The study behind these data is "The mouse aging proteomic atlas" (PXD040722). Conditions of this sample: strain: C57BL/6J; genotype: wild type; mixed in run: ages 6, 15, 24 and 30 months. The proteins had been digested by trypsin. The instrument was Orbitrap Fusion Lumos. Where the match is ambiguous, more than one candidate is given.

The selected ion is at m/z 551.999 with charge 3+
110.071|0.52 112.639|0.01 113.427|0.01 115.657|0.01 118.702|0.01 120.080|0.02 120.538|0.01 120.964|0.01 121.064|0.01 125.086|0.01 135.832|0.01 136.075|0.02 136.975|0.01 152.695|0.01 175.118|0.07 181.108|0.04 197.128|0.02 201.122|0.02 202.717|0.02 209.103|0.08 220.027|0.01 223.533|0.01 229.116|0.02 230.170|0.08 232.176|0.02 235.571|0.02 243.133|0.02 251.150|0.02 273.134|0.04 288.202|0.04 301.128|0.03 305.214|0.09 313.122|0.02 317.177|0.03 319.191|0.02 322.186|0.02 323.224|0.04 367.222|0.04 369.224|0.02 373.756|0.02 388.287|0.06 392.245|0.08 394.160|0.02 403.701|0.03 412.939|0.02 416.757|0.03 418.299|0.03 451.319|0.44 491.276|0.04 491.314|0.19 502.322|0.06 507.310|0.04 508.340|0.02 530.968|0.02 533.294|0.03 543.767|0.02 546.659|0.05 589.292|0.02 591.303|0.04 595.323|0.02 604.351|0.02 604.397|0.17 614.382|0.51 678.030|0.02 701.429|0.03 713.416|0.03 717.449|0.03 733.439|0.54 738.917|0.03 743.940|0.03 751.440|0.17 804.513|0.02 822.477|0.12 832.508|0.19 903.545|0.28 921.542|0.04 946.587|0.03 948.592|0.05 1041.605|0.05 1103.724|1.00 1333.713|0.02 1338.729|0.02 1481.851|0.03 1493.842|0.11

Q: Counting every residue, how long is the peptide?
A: 9 residues in total.

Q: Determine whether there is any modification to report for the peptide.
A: Yes, report a TMTpro tag on the N-terminus and a TMTpro tag on K9.

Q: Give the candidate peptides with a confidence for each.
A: [+304.2071]-SVLEVAHYK[+304.2071] (very high)

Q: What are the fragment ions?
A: y1 (451.319); y2 (614.382); y3 (751.440); y4 (822.477); y5 (921.542); b1 (392.245); b2 (491.314); b3 (604.397); b4 (733.439); b5 (832.508); b6 (903.545); a5 (804.513); internal AH-CO (181.108); internal EV-CO (201.122); internal AH (209.103); internal EV (229.116); internal LE (243.133); internal HY-CO (273.134); internal HY (301.128); imm. H (110.071); imm. Y (136.075); tag ion (305.214)

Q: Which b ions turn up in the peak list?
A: b1, b2, b3, b4, b5 and b6.

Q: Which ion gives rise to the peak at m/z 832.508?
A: What appears at m/z 832.508 is b5, namely the first 5 residues (SVLEV), charge 1+.